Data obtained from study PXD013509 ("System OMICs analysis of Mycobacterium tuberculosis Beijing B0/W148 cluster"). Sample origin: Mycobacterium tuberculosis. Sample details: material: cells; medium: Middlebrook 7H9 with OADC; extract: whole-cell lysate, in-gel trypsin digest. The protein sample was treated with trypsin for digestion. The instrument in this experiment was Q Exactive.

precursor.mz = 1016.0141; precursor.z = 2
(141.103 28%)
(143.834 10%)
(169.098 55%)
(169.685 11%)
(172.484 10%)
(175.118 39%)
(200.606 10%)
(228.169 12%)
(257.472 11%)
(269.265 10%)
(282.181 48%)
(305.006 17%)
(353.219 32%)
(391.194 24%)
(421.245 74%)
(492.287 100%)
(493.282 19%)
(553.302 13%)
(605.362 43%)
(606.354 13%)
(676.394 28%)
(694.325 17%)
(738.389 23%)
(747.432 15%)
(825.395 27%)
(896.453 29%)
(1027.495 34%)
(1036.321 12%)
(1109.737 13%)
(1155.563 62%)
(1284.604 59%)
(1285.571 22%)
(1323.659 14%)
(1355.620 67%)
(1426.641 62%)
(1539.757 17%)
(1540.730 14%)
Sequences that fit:
#1 [Gln->pyro-Glu]-QVLPALAAEGAMASYALSER, 98%
PTMs: cyclisation to pyroglutamate on the N-terminus; Chemical formula: C89H143N23O29S; Error: -0.3 ppm; Intensity explained: 80%; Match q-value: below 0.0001; Protein match: Probable acyl-CoA dehydrogenase FadE25 (fadE25, P9WQG1); Protein's organism: Mycobacterium tuberculosis
Peak labels: int. PA-CO = 141.10, int. PA = 169.10, y1 = 175.12, int. LPA = 282.18, int. PALA = 353.22, y3 = 391.19, b4 = 421.25, b5 = 492.29, int. PALAAE = 553.30, b6 = 605.36, b7 = 676.39, y6 = 738.39, b8 = 747.43, y7 = 825.40, y8 = 896.45, y9 = 1027.50, y11 = 1155.56, y12 = 1284.60, y13 = 1355.62, y14 = 1426.64, y15 = 1539.76